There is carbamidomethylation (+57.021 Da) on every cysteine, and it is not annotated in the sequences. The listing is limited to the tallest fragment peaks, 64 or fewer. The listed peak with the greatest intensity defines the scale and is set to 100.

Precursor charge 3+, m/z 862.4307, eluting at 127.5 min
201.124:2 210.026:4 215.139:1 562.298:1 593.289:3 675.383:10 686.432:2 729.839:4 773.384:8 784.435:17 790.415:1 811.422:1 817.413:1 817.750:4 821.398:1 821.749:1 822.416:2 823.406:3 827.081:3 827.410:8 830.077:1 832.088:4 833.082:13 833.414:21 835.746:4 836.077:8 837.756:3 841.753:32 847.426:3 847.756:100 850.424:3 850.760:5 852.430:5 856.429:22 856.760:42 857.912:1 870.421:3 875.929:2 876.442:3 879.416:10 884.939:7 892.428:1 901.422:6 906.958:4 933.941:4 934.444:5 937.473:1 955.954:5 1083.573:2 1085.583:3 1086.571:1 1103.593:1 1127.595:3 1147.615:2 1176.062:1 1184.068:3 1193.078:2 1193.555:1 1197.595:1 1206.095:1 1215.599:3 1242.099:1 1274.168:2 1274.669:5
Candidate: none found
Observed mass: 2584.270 Da

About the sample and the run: Digestion: trypsin. MS/MS acquired on Q Exactive.